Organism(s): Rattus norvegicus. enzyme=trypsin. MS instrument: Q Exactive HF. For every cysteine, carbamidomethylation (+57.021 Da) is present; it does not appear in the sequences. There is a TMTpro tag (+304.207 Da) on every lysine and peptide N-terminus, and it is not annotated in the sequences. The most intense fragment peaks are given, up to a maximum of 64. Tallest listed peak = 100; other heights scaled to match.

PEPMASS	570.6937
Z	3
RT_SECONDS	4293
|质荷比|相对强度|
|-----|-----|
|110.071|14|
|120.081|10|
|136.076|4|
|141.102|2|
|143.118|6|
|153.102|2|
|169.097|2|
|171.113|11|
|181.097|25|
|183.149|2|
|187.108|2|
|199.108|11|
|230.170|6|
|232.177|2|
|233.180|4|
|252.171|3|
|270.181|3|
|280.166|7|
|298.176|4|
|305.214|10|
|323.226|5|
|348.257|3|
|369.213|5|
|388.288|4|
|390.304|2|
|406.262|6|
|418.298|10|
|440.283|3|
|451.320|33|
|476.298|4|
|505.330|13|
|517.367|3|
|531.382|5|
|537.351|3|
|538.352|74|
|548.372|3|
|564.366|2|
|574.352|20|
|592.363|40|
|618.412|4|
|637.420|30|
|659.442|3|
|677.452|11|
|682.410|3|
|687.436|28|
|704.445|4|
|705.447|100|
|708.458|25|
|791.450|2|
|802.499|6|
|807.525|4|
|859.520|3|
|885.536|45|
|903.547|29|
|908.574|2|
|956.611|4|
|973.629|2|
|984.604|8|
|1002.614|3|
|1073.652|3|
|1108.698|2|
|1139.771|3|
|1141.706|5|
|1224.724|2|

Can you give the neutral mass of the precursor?
Result 1709.059 Da; calc: (m/z − 1.00728) × 3.

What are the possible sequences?
- TVSLPTVAVSK (near certain, 99%)

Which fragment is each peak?
143.118 [int(VA-CO)]; 169.097 [int(VS-H2O)]; 171.113 [int(VA)]; 181.097 [int(PT-H2O)]; 187.108 [int(VS)]; 199.108 [int(PT)]; 270.181 [int(VAV)]; 280.166 [int(SLP-H2O)]; 298.176 [int(SLP)]; 305.214 [tag ion]; 369.213 [int(PTVA)]; 406.262 [b1]; 451.320 [y1]; 505.330 [b2]; 538.352 [y2]; 564.366 [a3]; 574.352 [b3-H2O]; 592.363 [b3]; 637.420 [y3]; 677.452 [a4]; 687.436 [b4-H2O]; 705.447 [b4]; 708.458 [y4]; 802.499 [b5]; 807.525 [y5]; 885.536 [b6-H2O]; 903.547 [b6]; 908.574 [y6]; 984.604 [b7-H2O]; 1002.614 [b7]; 1073.652 [b8]

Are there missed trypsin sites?
The peptide contains none.

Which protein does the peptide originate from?
C3H1-type domain-containing protein (Zc3h11a, A0ABK0LL44), residues 432 to 442; number of other genes with the same peptide: 1.